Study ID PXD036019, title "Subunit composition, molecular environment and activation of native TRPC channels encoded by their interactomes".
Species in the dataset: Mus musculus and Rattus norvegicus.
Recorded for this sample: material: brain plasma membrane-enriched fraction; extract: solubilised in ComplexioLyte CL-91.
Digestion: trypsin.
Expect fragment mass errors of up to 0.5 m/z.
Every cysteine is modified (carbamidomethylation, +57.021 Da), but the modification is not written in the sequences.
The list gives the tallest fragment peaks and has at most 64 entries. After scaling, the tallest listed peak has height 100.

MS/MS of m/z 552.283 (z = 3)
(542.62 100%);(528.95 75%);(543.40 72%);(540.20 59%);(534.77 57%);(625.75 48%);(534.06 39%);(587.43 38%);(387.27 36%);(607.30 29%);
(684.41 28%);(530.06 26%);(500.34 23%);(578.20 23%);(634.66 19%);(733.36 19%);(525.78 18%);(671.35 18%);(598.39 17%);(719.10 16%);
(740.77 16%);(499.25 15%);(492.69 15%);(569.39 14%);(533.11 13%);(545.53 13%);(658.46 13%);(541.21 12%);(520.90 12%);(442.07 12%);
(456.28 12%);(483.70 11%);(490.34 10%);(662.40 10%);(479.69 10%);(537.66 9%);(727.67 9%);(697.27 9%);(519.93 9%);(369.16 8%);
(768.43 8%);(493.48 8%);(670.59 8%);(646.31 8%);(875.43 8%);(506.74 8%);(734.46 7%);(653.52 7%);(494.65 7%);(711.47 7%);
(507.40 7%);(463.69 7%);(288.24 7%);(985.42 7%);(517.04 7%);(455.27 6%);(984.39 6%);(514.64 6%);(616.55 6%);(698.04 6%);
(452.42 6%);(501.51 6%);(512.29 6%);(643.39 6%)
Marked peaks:
y2	288.24
y3	387.27
b4 or b9^2+	442.07
y9-H2O^2+	455.27
b10-H2O^2+	490.34
y10^2+	492.69
b10^2+	499.25
y4	500.34
y4 M+1	501.51
b11-H2O^2+	525.78
b11^2+	534.77
y5-H2O or b12-H2O^2+	569.39
b12^2+	578.20
y5	587.43
y12^2+	607.30
b13-H2O^2+	625.75
b13^2+	634.66
y6	658.46
b6 or y13^2+	671.35
b14^2+	684.41
b15^2+	740.77
y10	984.39
Leading candidate: AELQNDGPGDASLVLR, confident, 99%
Chemical formula: C69H115N21O26
Bond coverage: 8 of 15
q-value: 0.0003
Precursor neutral mass: 1653.827 Da